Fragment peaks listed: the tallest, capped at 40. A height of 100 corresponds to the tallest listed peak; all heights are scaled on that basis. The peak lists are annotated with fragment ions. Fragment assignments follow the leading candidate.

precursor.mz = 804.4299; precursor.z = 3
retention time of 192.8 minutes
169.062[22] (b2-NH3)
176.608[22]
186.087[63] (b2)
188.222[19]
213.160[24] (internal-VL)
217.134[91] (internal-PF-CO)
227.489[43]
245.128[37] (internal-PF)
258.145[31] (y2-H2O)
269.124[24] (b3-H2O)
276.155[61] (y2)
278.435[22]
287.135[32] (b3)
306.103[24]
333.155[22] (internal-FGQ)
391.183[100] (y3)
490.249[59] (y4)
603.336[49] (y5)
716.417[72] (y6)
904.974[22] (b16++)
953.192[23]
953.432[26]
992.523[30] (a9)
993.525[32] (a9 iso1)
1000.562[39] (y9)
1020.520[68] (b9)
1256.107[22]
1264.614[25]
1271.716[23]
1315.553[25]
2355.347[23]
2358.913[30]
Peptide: ANTFYRPGLPFFGQVLLVDEK [90%]
Molecular formula: C115H171N27O30
Calculated monoisotopic mass: 2410.2685 Da
Precursor mass error: -0.3 ppm
Explained intensity: 73%
Bonds covered: 9 of 20
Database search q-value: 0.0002
Measured neutral mass: 2410.268 Da
Residues the ladder does not order: A1-N2, F4-L9, P10-F12, G13-V15, E20-K21

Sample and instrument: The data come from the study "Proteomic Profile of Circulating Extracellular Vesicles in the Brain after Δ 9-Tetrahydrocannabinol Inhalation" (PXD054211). The sample is from Rattus norvegicus. CSF EVs isolated by size-exclusion columns, lysed in RIPA, chloroform/methanol precipitated, reduced, alkylated, trypsin digested, C18 desalted; nanoLC-MS/MS on Q Exactive HF-X with HCD, label-free quantitation, triplicate injections. Sample details: strain: Wistar; material: cerebrospinal fluid extracellular vesicles; extract: size-exclusion EV isolation, RIPA lysis, tryptic digest. The enzyme used for digestion was trypsin. Measured on Q Exactive HF-X.